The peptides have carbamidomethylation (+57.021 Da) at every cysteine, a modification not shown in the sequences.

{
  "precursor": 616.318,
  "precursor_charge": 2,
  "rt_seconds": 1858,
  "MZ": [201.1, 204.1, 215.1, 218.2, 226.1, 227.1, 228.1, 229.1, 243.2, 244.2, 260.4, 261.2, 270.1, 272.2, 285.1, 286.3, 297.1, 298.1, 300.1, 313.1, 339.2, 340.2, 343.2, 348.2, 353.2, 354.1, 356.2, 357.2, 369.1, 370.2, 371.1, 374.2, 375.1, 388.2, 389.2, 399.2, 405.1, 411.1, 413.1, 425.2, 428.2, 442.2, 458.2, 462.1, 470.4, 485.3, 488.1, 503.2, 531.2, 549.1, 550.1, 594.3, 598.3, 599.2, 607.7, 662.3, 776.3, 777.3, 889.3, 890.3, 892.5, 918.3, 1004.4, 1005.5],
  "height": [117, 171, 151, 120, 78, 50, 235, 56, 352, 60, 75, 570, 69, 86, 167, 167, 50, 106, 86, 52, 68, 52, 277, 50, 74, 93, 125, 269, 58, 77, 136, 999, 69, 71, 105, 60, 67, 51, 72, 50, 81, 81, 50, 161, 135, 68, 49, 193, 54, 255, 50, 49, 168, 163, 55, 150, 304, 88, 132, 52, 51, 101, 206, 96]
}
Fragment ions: 228.1 [b3], 243.2 [y2-H2O], 261.2 [y2], 343.2 [b4], 348.2 [y3], 405.1 [y4], 428.2 [a5], 462.1 [y5], 531.2 [y6-H2O], 549.1 [y6], 550.1 [y6 isotope], 662.3 [y7], 776.3 [y8], 777.3 [y8 isotope], 889.3 [y9], 890.3 [y9 isotope], 1004.4 [y10], 1005.5 [y10 isotope]
Candidate sequences:
1. AGVDINLSGGSNK [0.99]
Mods: none
Elemental formula: C50H86N16O20
Calculated monoisotopic mass: 1230.6204 Da
Bonds covered: 9 of 12
Source protein: Putative phage-related protein YobO (yobO, O34433)
Measured neutral mass: 1230.621 Da
Stretches of unproven order: A1-V3, N12-K13

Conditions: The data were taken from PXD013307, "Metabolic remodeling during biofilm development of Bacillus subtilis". The sample was taken from Bacillus subtilis subsp. subtilis NCIB 3610 = ATCC 6051 = DSM 10. Enzymatic digestion was performed using trypsin. Fragmentation type: HCD. Low-resolution MS/MS; allow 0.5 m/z on fragment masses.